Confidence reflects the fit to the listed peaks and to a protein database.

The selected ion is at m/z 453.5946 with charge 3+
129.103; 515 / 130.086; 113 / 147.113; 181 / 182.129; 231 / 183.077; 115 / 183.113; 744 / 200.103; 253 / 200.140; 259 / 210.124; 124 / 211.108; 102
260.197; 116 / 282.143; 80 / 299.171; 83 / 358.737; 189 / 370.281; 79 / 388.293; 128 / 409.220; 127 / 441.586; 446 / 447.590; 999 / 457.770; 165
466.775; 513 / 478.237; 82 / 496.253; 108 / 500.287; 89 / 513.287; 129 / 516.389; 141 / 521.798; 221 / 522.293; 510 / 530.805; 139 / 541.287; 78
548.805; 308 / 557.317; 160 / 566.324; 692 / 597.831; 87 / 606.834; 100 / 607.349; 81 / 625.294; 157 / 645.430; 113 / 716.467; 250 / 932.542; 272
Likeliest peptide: QVAQSEAEKKLK (firm)
Mods: none | Formula: C58H103N17O20 | Error: +4.0 ppm | Share of listed intensity explained: 77% | Bond coverage: 9 of 11 | Organism: Homo sapiens | Order not shown by the fragments: Q1-V2, S5-E6
Matched peaks:
ion	m/z
y1-18	129.103
y1-17	130.086
y1	147.113
AQ internal	200.103
a2	200.140
b2-18	210.124
b2-17	211.108
y2	260.197
b3-17	282.143
b3	299.171
y6^2+	358.737
y3-18	370.281
y3	388.293
b4-18	409.220
p-18^3+	447.590
y8-18^2+	457.770
y8^2+	466.775
b5-18	496.253
y4	516.389
y9-18^2+	521.798
y9-17^2+	522.293
y9^2+	530.805
b10-18^2+	541.287
y10-18^2+	557.317
y10^2+	566.324
b11-18^2+	597.831
b11^2+	606.834
y11-17^2+	607.349
b6-18	625.294
y5	645.430
y6	716.467
y8	932.542

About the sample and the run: Species of origin: Homo sapiens. The protein sample was treated with trypsin for digestion. Fragmentation was carried out by HCD.